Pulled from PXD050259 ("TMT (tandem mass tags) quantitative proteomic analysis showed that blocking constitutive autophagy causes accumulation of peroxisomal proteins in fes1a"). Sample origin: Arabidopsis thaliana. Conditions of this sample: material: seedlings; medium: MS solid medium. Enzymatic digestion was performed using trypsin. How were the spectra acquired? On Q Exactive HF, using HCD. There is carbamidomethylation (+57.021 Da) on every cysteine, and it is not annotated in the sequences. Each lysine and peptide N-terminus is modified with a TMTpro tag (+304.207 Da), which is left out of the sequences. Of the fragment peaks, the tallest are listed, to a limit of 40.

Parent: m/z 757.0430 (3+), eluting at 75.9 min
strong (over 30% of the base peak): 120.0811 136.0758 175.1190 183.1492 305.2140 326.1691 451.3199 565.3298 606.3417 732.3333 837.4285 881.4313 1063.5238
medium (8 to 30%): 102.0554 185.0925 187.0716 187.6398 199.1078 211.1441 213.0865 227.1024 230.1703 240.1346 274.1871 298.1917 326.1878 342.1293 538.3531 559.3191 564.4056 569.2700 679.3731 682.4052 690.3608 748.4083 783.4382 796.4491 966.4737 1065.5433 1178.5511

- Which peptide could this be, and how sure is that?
  PYNSDPIDPEFMGVEVR
ID confidence: 0.99

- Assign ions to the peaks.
  - E immonium, 102.0554
- F immonium, 120.0811
- Y immonium, 136.0758
- y1+, 175.1190
- int PI-CO, 183.1492
- int DP-CO, 185.0925
- int PE-CO, 199.1078
- int PI, 211.1441
- int DP, 213.0865
- int PE, 227.1024
- y2+, 274.1871
- intact tag, 305.2140
- int DPI, 326.1691
- int DPE, 342.1293
- y5+, 559.3191
- b2+, 565.3298
- b3+, 679.3731
- y6+, 690.3608
- y7+, 837.4285
- b5+, 881.4313
- y8+, 966.4737
- y9+, 1063.5238
- y10+, 1178.5511

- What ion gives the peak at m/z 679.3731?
  m/z 679.3731 is b3+: the first 3 residues (PYN), charge 1+.

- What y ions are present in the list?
  y1, y2, y5, y6, y7, y8, y9 and y10.

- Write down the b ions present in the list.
  b2, b3 and b5.

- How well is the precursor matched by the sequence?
  Expected m/z 757.0425; deviation +0.6 ppm.